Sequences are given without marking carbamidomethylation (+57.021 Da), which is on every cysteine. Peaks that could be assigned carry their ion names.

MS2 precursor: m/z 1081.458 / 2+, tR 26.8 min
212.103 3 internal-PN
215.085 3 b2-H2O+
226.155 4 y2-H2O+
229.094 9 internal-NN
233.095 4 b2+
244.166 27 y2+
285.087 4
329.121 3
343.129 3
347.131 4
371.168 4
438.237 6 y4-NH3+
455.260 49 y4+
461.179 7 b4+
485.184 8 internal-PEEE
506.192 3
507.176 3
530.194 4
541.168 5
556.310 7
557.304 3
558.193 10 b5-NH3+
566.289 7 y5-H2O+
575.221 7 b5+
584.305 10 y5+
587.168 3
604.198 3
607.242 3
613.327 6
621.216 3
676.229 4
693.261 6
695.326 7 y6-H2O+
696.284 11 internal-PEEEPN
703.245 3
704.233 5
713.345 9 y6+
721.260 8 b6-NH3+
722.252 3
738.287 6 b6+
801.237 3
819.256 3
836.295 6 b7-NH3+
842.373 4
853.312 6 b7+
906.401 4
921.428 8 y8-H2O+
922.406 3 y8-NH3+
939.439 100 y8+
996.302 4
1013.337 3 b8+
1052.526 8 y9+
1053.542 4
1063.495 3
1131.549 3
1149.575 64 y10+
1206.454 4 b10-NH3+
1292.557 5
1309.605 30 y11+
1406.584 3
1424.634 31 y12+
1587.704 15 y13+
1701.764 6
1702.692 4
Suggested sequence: MTNNNYDCPLPEEEPNPK
How sure: high
Backbone bonds with an ion: 12 of 17
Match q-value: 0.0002
Observed mass: 2160.901 Da
Order not fixed by the main ion series: M1-T2, P11-E12, P15-N16, P17-K18

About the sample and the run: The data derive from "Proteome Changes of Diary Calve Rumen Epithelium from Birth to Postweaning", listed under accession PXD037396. Organism of origin: Bos taurus. The sample: strain: Holstein; material: rumen epithelium. Proteins were subjected to digestion with trypsin. Data were collected with HCD fragmentation on Q Exactive HF.